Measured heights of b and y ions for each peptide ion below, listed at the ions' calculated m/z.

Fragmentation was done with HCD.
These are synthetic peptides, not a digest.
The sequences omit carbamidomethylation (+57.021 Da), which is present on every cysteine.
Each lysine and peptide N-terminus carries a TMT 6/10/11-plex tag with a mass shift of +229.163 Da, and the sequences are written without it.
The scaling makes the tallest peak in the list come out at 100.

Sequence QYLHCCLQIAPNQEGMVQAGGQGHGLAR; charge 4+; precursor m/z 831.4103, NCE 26
175.119	8	y1
386.221	6	b4++
416.262	8	y4
426.725	8	y9++
462.244	12	y10++
466.237	6	b5++
546.252	13	b6++
553.320	7	y5
575.807	17	y12++
602.794	20	b7++
602.960	4	y18+++
610.342	10	y6
634.376	5	b3
641.328	4	y13++
666.823	68	b8++
669.838	4	y14++
723.365	51	b9++
758.884	100	b10++
771.435	11	b4
795.422	6	y8
852.443	42	y9
864.432	11	b12++
903.937	45	y18++
923.481	29	y10
928.461	5	b13++
931.466	4	b5
939.455	28	y19++
992.982	6	b14++
995.997	9	y20++
1021.493	19	b15++
1051.539	32	y11
1087.013	11	b16++
1136.547	6	b17++
1150.608	9	y12
1196.584	4	y23++
1338.670	6	y14

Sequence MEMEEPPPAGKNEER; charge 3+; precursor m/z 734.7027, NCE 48
175.119	41	y1
304.162	20	y2
361.211	33	b1
433.204	3	y3
490.253	100	b2
547.247	4	y4
565.312	7	y8++
613.838	6	y9++
621.294	45	b3
750.336	48	b4
879.379	16	b5
961.526	2	y6
1129.616	7	y8
1226.669	5	y9
1323.722	2	y10

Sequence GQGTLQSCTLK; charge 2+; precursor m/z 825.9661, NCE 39
287.192	38	b1
376.276	100	y1
415.250	42	b2
472.272	26	b3
489.360	35	y2
573.319	61	b4
590.407	24	y3
686.403	37	b5
750.438	18	y4
814.462	39	b6
837.470	37	y5
901.494	15	b7
965.529	17	y6
1061.525	12	b8
1078.613	9	y7
1162.572	12	b9
1179.661	4	y8
1236.682	7	y9
1275.656	6	b10
1364.740	2	y10

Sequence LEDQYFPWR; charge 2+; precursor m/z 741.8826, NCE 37
175.119	72	y1
343.254	29	b1
361.198	5	y2
458.251	40	y3
472.297	24	b2
587.324	100	b3
605.319	15	y4
715.382	83	b4
768.383	13	y5
878.446	97	b5
896.441	92	y6
1011.468	26	y7
1025.514	56	b6
1122.567	5	b7
1140.511	31	y8

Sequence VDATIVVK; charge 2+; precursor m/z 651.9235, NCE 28
329.239	47	b1
376.276	61	y1
444.266	100	b2
475.344	41	y2
515.303	31	b3
574.413	57	y3
616.350	37	b4
687.497	22	y4
729.434	41	b5
788.544	25	y5
828.503	45	b6
859.581	64	y6
927.571	32	b7
974.608	39	y7

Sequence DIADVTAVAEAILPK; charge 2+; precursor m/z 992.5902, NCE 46
345.197	58	b1
376.276	20	y1
458.281	22	b2
473.328	56	y2
529.318	17	b3
586.413	6	y3
644.345	100	b4
743.414	24	b5
844.461	22	b6
915.498	25	b7
1014.567	9	b8
1085.604	5	b9
1214.647	3	b10
1285.684	1	b11

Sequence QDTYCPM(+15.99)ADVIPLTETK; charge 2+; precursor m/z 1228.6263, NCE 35
358.229	17	b1
376.276	21	y1
473.256	46	b2
477.323	26	y2
574.303	24	b3
606.366	13	y3
707.414	18	y4
737.367	27	b4
820.498	3	y5
897.397	39	b5
917.551	100	y6
994.450	2	b6
1030.635	12	y7
1129.703	9	y8
1141.486	2	b7
1244.730	5	y9
1315.767	4	y10
1327.550	6	b9
1426.618	4	b10
1539.702	3	b11
1559.855	2	y12

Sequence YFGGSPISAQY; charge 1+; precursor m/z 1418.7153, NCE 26
310.140	2	y2
393.234	17	b1
468.209	2	y4
540.302	26	b2
597.323	14	b3
654.345	18	b4
678.346	34	y6
741.377	100	b5
765.378	5	y7
822.399	1	y8
838.430	3	b6
879.421	5	y9
951.514	89	b7
1026.489	19	y10
1038.546	59	b8
1109.583	72	b9
1237.641	89	b10

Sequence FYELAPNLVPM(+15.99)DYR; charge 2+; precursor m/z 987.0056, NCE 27
338.182	100	y2
377.239	23	b1
540.302	8	b2
669.345	23	b3
697.297	23	y5
782.429	23	b4
853.466	62	b5
1120.546	23	y9
1276.714	15	b9